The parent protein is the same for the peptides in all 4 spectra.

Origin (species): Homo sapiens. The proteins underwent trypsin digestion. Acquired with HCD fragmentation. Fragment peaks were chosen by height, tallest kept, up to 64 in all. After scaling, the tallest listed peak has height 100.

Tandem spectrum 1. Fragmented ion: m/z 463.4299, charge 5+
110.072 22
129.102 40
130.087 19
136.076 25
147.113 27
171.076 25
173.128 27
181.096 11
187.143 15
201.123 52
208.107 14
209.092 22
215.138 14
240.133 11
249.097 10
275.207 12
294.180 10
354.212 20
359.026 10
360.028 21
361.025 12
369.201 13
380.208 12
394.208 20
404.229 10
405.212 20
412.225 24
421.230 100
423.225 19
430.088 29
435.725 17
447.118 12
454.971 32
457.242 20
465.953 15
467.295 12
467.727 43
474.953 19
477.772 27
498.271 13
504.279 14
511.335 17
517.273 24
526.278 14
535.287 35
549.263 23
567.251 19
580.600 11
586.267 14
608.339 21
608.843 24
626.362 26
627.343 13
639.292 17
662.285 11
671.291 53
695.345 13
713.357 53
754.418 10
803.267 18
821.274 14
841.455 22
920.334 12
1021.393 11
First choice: QPLTVEHM[+15.9949]YEDISQDHVKK [99%]
Fragment annotation:
| m/z | ion |
|---|---|
| 110.07 | imm H |
| 129.10 | y1-H2O |
| 130.09 | y1-NH3 |
| 136.08 | imm Y |
| 147.11 | y1 |
| 173.13 | TV-CO internal |
| 187.14 | LT-CO internal |
| 201.12 | TV internal |
| 208.11 | b2-H2O |
| 209.09 | b2-NH3 |
| 215.14 | LT internal |
| 275.21 | y2 |
| 369.20 | y6-NH3²⁺ |
| 394.21 | b7-H2O²⁺ |
| 412.23 | y7-H2O²⁺ |
| 421.23 | y7²⁺ |
| 423.23 | b4-NH3 |
| 467.73 | b8-H2O²⁺ |
| 477.77 | y8²⁺ |
| 511.34 | y4 |
| 526.28 | y9-H2O²⁺ |
| 535.29 | y9²⁺ |
| 549.26 | y13³⁺ |
| 626.36 | y5 |
| 671.29 | b11-H2O²⁺ |
| 754.42 | y6 |
| 841.46 | y7 |

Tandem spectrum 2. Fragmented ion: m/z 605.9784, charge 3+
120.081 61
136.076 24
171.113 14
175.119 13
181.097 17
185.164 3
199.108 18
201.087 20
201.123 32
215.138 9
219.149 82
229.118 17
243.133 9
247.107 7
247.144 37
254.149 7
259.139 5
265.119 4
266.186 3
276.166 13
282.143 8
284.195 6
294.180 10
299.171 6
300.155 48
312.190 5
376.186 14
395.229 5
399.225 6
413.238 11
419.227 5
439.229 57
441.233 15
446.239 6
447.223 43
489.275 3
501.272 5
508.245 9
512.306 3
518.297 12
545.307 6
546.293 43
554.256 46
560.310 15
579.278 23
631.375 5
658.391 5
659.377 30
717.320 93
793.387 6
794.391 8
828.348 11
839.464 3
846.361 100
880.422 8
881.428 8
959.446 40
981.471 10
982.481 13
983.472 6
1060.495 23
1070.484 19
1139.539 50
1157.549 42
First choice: FVQ[+0.9840]AVIPTIEYDYTR [99%]
Fragment annotation:
| m/z | ion |
|---|---|
| 120.08 | imm F |
| 136.08 | imm Y |
| 171.11 | AV internal |
| 175.12 | y1 |
| 181.10 | PT-H2O internal |
| 199.11 | PT internal |
| 201.09 | Q[+0.9840]A internal |
| 201.12 | VQ[+0.9840]-CO internal |
| 215.14 | TI internal |
| 219.15 | a2 |
| 229.12 | VQ[+0.9840] internal |
| 243.13 | IE internal |
| 247.11 | YT-H2O internal |
| 247.14 | b2 |
| 259.14 | y2-NH3 |
| 265.12 | YT internal |
| 276.17 | y2 |
| 284.20 | AVI internal |
| 294.18 | IPT-H2O internal |
| 300.16 | VQ[+0.9840]A internal |
| 312.19 | IPT internal |
| 376.19 | b3 |
| 399.23 | VQ[+0.9840]AV internal |
| 413.24 | Q[+0.9840]AVI internal |
| 419.23 | a4 |
| 439.23 | y3 |
| 441.23 | PTIE internal |
| 447.22 | b4 |
| 518.30 | a5 |
| 546.29 | b5 |
| 554.26 | y4 |
| 579.28 | y9²⁺ |
| 659.38 | b6 |
| 717.32 | y5 |
| 828.35 | y6-H2O |
| 839.46 | b8-H2O |
| 846.36 | y6 |
| 959.45 | y7 |
| 1060.50 | y8 |
| 1139.54 | y9-H2O |
| 1157.55 | y9 |

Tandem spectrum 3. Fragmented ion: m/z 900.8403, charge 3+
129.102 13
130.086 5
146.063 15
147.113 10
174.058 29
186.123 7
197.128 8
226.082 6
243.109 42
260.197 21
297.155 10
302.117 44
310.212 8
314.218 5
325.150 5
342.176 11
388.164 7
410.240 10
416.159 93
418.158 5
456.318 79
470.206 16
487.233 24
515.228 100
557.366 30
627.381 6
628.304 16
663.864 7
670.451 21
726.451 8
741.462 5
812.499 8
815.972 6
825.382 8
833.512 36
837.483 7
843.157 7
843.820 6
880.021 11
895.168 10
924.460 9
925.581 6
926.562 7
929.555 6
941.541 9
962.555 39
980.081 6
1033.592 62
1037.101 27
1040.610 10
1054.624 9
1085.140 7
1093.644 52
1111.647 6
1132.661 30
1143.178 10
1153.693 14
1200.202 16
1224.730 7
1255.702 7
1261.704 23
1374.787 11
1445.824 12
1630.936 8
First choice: [+42.0106]-MQNVINTVKGKALEVAEYLTPVLK [99%]
Fragment annotation:
| m/z | ion |
|---|---|
| 129.10 | y1-H2O |
| 130.09 | y1-NH3 |
| 146.06 | a1 |
| 147.11 | y1 |
| 174.06 | b1 |
| 186.12 | KG internal |
| 197.13 | PV internal |
| 243.11 | QN internal |
| 260.20 | y2 |
| 302.12 | b2 |
| 310.21 | PVL internal |
| 314.22 | KGK internal |
| 342.18 | QNV internal |
| 388.16 | a3 |
| 416.16 | b3 |
| 456.32 | y4 |
| 487.23 | a4 |
| 515.23 | b4 |
| 557.37 | y5 |
| 663.86 | b12²⁺ |
| 670.45 | y6 |
| 815.97 | y15²⁺ |
| 833.51 | y7 |
| 843.16 | y23³⁺ |
| 880.02 | y16²⁺ |
| 895.17 | prec-NH3³⁺ |
| 924.46 | b8-H2O |
| 929.56 | y17²⁺ |
| 962.56 | y8 |
| 980.08 | y18²⁺ |
| 1033.59 | y9 |
| 1037.10 | y19²⁺ |
| 1085.14 | y20-NH3²⁺ |
| 1093.64 | y20²⁺ |
| 1132.66 | y10 |
| 1143.18 | y21²⁺ |
| 1200.20 | y22²⁺ |
| 1261.70 | y11 |
| 1374.79 | y12 |
| 1445.82 | y13 |
| 1630.94 | y15 |

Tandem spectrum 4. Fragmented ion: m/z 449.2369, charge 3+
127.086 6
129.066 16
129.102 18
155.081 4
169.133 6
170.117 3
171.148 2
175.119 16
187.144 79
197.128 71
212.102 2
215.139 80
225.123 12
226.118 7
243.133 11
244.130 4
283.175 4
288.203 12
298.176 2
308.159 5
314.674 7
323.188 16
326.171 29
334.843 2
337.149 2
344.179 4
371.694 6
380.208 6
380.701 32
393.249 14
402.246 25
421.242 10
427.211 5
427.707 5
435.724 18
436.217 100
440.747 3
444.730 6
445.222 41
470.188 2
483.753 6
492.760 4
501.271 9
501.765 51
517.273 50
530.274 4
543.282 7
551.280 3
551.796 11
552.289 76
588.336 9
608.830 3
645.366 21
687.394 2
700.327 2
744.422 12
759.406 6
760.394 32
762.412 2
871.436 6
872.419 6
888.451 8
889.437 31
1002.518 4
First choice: EITLEN[+0.9840]KDNIR [99%]
Fragment annotation:
| m/z | ion |
|---|---|
| 175.12 | y1 |
| 215.14 | a2 |
| 225.12 | b2-H2O |
| 243.13 | b2 |
| 244.13 | N[+0.9840]K internal |
| 288.20 | y2 |
| 314.67 | y5-NH3²⁺ |
| 323.19 | y5²⁺ |
| 326.17 | b3-H2O |
| 334.84 | y8³⁺ |
| 344.18 | b3 |
| 371.69 | y6-H2O²⁺ |
| 380.70 | y6²⁺ |
| 402.25 | y3 |
| 436.22 | y7-H2O²⁺ |
| 445.22 | y7²⁺ |
| 492.76 | y8-H2O²⁺ |
| 501.77 | y8²⁺ |
| 517.27 | y4 |
| 543.28 | y9-H2O²⁺ |
| 552.29 | y9²⁺ |
| 608.83 | y10²⁺ |
| 645.37 | y5 |
| 760.39 | y6 |
| 889.44 | y7 |
| 1002.52 | y8 |

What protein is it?
Ubiquitin-like-conjugating enzyme ATG3 (ATG3, Q9NT62).

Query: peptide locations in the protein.
MQNVINTVKGKALEVAEYLTPVLK (1-24), EITLENKDNIR (125-135), QPLTVEHMYEDISQDHVKK (225-243), FVQAVIPTIEYDYTR (296-310).

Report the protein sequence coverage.
The sequence coverage is 69 of 314 residues, equal to 22%.